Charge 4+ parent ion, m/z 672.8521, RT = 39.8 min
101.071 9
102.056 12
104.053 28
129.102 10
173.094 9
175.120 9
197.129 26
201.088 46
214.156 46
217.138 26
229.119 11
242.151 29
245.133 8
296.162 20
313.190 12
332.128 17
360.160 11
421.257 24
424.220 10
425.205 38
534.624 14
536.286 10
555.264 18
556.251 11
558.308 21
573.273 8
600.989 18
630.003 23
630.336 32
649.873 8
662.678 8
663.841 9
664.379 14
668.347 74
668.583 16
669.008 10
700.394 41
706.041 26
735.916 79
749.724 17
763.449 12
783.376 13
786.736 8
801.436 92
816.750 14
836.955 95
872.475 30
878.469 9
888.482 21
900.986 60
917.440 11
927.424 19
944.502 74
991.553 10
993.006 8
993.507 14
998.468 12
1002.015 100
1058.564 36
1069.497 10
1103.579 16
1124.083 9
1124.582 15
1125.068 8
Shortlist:
- QLAEMLDSGAAMATLRHEVKDVFR	0.99
PTMs: none; Molecular formula: C115H190N34O36S2; Share of listed intensity explained: 89%; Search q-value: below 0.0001; Protein: DNA-directed RNA polymerase subunit beta (rpoB, Q727C7); Species: Nitratidesulfovibrio vulgaris; Residues whose order the peaks leave open: Q1-L2, L15-E18, V22-F23
Annotation: a1 101.071, imm(E) 102.056, imm(M) 104.053, AT internal 173.094, y1 175.120, AE internal 201.088, a2 214.156, ML-28 internal 217.138, LD internal 229.119, b2 242.151, ML internal 245.133, b3-17 296.162, b3 313.190, AEM internal 332.128, MLD internal 360.160, y3 421.257, b4-18 424.220, b4-17 425.205, y13(3+) 534.624, y4 536.286, b5-18 555.264, b5-17 556.251, y14(3+) 558.308, b5 573.273, y16(3+) 600.989, y17(3+) 630.003, y17(3+) 13C 630.336, y10(2+) 649.873, y5 664.379, y18(3+) 668.347, y11(2+) 700.394, y19(3+) 706.041, y12(2+) 735.916, y20(3+) 749.724, y6 763.449, b7-18 783.376, y13(2+) 801.436, y14(2+) 836.955, y15(2+) 872.475, y16(2+) 900.986, b9-18 927.424, y17(2+) 944.502, y18-18(2+) 993.006, y18-17(2+) 993.507, b10-18 998.468, y18(2+) 1002.015, y19(2+) 1058.564, b11-18 1069.497, y20(2+) 1124.083, y20(2+) 13C 1124.582

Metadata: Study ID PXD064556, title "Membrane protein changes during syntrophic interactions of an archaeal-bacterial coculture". The study covers Nitratidesulfovibrio vulgaris str. Hildenborough and Methanococcus maripaludis S2. The sample: material: whole cells; medium: CCMA medium, anaerobic, 37 °C; time: stationary phase. Proteins were cut into peptides with trypsin. MS/MS on Orbitrap Exploris 480, fragmentation by HCD.